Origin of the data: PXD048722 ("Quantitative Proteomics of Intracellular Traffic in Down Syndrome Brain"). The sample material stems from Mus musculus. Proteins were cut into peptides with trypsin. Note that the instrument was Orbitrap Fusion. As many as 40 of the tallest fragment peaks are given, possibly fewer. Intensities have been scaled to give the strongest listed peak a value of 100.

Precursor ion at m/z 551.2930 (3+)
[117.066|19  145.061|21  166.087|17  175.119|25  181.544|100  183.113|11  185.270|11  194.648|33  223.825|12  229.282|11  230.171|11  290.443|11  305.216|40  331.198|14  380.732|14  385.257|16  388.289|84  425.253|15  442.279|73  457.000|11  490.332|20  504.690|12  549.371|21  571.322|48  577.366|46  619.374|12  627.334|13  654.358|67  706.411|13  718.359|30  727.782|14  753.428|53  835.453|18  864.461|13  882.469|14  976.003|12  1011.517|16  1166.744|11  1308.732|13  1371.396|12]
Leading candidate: SGK[TMTpro]EEVM[Oxidation]EGPLR
How sure: 99%
Alternatives: none
Chemical formula: C63[13C]7H119N17[15N]2O24S | Precursor error: +0.0 ppm | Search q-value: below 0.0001 | Neutral mass: 1650.857 Da | Stretches of unproven order: S1-G2, P10-L11
Assignments: a2 117.066, b2 145.061, y1 175.119, whole tag 305.216, y3 385.257, y4-NH3 425.253, y4 442.279, a3 549.371, y5 571.322, b3 577.366, int. GK[TMTpro]E 619.374, y6-CH4SO 654.358, b4 706.411, y6 718.359, y7-CH4SO 753.428, b5 835.453, y8-CH4SO 882.469, y9-CH4SO 1011.517